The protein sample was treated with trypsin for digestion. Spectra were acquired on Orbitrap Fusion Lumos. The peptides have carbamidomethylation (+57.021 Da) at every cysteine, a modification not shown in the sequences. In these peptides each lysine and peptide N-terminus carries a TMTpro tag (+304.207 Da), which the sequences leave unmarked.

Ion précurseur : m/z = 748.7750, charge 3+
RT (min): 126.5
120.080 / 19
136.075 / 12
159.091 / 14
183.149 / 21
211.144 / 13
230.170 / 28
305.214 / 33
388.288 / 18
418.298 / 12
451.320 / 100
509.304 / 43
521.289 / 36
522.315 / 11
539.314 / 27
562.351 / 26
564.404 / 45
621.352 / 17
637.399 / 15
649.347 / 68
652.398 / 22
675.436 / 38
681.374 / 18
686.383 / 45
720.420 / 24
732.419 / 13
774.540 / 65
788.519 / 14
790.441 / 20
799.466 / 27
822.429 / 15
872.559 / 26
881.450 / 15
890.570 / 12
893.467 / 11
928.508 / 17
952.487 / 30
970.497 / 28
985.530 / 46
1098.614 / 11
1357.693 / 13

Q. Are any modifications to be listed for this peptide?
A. No, none to report.

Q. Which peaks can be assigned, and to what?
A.
120.080  F immonium
305.214  whole tag
451.320  y_1
539.314  b_2
564.404  y_2
686.383  b_3
774.540  y_4
799.466  b_4
928.508  b_5
985.530  b_6
1098.614  b_7
1357.693  b_10

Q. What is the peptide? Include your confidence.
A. SFFIEGISDGIPLLK (confidence 0.99)

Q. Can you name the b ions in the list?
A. b2, b3, b4, b5, b6, b7 and b10.